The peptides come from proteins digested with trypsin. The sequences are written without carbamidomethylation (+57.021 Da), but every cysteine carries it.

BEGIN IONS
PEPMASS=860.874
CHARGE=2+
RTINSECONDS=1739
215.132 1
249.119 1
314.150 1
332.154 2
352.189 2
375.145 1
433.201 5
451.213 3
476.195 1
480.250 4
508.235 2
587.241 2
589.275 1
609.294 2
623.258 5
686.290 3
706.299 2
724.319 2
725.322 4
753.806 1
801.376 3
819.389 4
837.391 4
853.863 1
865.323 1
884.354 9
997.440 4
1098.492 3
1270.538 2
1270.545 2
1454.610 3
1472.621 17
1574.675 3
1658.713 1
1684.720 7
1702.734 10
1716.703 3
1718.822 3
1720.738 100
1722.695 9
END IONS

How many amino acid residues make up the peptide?
15 residues.

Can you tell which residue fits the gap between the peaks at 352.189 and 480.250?
For a gap of 128.061, the match is glutamine (Q), with residue mass 128.059.

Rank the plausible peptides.
FTTTGDTICDEQHPV (prob. 99%)

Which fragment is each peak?
352.189 -> y3; 480.250 -> y4; 609.294 -> y5; 884.354 -> y7; 1098.492 -> y9; 1270.538 -> y11; 686.290 -> y12++; 1472.621 -> y13; 249.119 -> b2; 451.213 -> b4; 508.235 -> b5; 623.258 -> b6; 724.319 -> b7; 837.391 -> b8; 997.440 -> b9; 753.806 -> b13++; 1454.610 -> y13-H2O; 332.154 -> b3-H2O; 433.201 -> b4-H2O; 706.299 -> b7-H2O; 819.389 -> b8-H2O; 1720.738 -> precursor; 375.145 -> int. TTGD

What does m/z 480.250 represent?
At m/z 480.250: y4, corresponding to the last 4 residues (QHPV), charge 1+.

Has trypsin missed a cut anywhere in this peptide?
No, none.